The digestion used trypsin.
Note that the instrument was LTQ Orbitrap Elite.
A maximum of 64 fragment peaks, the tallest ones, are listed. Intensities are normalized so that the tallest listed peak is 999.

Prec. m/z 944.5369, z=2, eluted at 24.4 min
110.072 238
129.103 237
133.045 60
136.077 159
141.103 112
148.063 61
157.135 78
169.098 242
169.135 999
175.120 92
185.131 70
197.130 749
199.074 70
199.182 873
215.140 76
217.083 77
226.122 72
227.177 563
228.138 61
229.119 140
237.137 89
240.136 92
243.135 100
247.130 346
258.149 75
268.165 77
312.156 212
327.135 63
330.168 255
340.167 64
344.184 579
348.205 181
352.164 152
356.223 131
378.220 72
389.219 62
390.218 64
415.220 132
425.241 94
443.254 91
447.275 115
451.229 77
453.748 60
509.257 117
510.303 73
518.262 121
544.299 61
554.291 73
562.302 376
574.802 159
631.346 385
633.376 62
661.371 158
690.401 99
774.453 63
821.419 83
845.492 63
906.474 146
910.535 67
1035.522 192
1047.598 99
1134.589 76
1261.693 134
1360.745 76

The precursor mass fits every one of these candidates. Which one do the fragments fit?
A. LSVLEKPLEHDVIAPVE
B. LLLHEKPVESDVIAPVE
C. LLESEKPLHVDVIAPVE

C
b and y ions that find a matching peak: 7 for A, 8 for B and 12 for C.

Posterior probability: 99%
Fragment ions: 110.072 immonium H, 148.063 y1, 199.182 a2, 227.177 b2, 229.119 y2-H2O, 247.130 y2, 268.165 internal-APV, 312.156 internal-LES-H2O, 330.168 internal-LES, 344.184 y3, 348.205 internal-PLH, 352.164 internal-HVD, 356.223 b3, 415.220 y4, 425.241 b4-H2O, 443.254 b4, 447.275 internal-PLHV, 510.303 y5-H2O, 554.291 b5-H2O, 562.302 internal-PLHVD, 631.346 b11 2+, 661.371 internal-PLHVDV, 910.535 b8, 1047.598 b9, 1261.693 b11, 1360.745 b12